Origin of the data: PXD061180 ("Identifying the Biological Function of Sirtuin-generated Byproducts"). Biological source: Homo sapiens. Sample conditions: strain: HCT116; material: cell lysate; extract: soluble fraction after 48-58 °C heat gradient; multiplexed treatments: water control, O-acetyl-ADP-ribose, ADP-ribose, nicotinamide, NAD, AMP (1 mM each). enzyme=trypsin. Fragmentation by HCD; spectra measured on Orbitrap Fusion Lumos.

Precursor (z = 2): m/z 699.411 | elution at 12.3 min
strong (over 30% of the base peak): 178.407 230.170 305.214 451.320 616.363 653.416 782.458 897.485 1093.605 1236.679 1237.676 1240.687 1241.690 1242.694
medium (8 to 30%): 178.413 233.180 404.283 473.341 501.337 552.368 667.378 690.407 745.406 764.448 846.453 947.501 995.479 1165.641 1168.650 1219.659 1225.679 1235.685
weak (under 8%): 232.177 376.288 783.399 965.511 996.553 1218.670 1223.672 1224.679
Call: [TMTpro]-PVDETTK[TMTpro]
Match confidence: firm, 99%
Modified residues: a TMTpro tag on the N-terminus and a TMTpro tag on K7; Theoretical neutral mass: 1396.8059 Da; Share of listed intensity explained: 32%; Backbone bonds with an ion: 6 of 6; Taxon: Homo sapiens; Observed mass: 1396.807 Da; Order not fixed by the main ion series: none
Peak identities: y1 (451.320), y2 (552.368), y3 (653.416), y4 (782.458), y5 (897.485), y6 (996.553), b2 (501.337), b3 (616.363), b4 (745.406), b5 (846.453), b6 (947.501), y4-H2O (764.448), a2 (473.341), prec-H2O^2+ (690.407), cleaved tag (305.214)